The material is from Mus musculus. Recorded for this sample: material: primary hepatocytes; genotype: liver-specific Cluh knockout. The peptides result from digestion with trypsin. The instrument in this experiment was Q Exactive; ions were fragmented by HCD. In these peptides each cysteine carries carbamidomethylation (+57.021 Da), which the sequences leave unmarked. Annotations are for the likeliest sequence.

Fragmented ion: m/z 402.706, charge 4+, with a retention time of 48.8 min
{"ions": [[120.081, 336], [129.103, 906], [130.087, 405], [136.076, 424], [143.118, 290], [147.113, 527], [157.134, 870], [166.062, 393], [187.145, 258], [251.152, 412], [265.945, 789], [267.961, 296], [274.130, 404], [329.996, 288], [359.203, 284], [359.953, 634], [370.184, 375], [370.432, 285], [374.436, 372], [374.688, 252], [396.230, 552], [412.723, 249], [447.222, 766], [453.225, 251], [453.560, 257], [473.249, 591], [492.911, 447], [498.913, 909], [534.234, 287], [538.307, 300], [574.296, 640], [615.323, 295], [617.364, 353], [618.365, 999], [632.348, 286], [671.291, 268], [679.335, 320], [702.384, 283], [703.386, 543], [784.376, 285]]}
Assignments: 359.203 [y3 +SPR], 473.249 [y4 +N], 574.296 [y5 +T], 412.723 [y7²⁺ +LH], 679.335 [y11²⁺], 453.225 [y11³⁺], 498.913 [y12³⁺ +H], 374.436 [y12⁴⁺], 251.152 [b2 +IH], 784.376 [b6], 534.234 [internal-FDRD], 120.081 [imm(F)], 374.688 [y12⁴⁺+i], 453.560 [y11³⁺+i]
Rank 1: IHFDRDLHTNSPR 0.99
Monoisotopic mass: 1606.7964 Da | Cleavages seen: 6 of 12 | Protein match: Phosphatidylserine decarboxylase proenzyme, mitochondrial (Pisd, Q8BSF4) | Location: 328-340 | Organism: Mus musculus | Observed mass: 1606.795 Da | Order not fixed by the main ion series: F3-D6, L7-H8, S11-R13